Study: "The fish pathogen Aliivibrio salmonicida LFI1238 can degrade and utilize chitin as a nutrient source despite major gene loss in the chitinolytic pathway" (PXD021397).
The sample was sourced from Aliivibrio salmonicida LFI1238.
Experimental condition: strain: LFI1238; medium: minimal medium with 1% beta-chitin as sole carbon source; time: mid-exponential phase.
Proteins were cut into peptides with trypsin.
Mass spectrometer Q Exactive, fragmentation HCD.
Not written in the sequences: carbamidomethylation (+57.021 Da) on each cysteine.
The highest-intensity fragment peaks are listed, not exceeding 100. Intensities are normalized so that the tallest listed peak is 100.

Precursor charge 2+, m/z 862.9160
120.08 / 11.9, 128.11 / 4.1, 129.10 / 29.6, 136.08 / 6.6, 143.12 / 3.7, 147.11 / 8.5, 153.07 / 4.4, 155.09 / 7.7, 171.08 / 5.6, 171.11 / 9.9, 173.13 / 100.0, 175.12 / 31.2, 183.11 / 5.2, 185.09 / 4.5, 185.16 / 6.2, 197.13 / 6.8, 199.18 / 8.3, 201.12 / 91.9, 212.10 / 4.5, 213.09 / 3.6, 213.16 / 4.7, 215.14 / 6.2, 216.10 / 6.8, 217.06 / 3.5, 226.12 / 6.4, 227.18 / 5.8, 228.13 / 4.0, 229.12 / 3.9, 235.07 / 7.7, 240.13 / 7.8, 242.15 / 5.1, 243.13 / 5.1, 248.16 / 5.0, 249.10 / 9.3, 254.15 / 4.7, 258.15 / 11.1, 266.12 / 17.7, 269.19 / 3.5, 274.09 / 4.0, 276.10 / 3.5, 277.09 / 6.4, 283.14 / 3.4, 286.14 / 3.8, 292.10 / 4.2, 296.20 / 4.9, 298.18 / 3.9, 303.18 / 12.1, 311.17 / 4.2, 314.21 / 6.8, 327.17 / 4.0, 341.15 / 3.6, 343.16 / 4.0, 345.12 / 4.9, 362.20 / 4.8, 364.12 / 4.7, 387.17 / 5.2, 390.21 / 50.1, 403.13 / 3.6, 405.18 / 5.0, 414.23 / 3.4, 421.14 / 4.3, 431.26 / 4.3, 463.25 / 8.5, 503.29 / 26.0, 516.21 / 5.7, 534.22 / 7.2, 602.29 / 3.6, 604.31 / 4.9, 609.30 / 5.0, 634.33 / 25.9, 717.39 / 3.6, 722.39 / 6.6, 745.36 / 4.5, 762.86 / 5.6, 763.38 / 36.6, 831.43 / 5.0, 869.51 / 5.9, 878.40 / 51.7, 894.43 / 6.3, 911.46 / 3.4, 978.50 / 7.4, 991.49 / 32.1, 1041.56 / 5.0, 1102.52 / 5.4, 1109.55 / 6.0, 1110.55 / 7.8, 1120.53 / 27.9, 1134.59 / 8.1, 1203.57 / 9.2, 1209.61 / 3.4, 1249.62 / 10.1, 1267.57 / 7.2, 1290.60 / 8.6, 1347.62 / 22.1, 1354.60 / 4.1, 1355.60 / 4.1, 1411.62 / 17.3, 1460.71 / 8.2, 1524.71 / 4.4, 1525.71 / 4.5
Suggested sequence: TVLGSM[Oxidation]ELDEMLSQR
Estimated confidence: near certain, 99%
Modifications: oxidation on M6; Formula: C70H121N19O27S2; Error: +3.1 ppm; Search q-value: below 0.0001; Taxon: Aliivibrio salmonicida; Measured neutral mass: 1723.817 Da
Peak identities: 143.12 is int(LG-CO), 171.11 is int(LG), 173.13 is a2, 175.12 is y1, 183.11 is b2-H2O, 185.16 is int(VL-CO), 201.12 is b2, 213.16 is int(VL), 215.14 is int(EL-CO), 216.10 is int(SQ), 217.06 is int(SM[Oxidation]-H2O), 229.12 is int(LD), 235.07 is int(SM[Oxidation]), 240.13 is int(LGS-H2O), 243.13 is int(EL), 258.15 is int(LGS), 274.09 is int(GSM[Oxidation]-H2O), 277.09 is int(M[Oxidation]E), 292.10 is int(GSM[Oxidation]), 296.20 is b3-H2O, 303.18 is y2, 314.21 is b3, 364.12 is int(SM[Oxidation]E), 390.21 is y3, 405.18 is int(LGSM[Oxidation]), 421.14 is int(GSM[Oxidation]E), 503.29 is y4, 634.33 is y5, 745.36 is y6-H2O, 762.86 is y13++, 763.38 is y6, 878.40 is y7, 991.49 is y8, 1102.52 is y9-H2O, 1120.53 is y9, 1203.57 is y10-CH4SO, 1267.57 is y10, 1290.60 is y11-CH4SO, 1347.62 is y12-CH4SO, 1354.60 is y11, 1355.60 is y11 iso1, 1411.62 is y12, 1460.71 is y13-CH4SO, 1524.71 is y13, 1525.71 is y13 iso1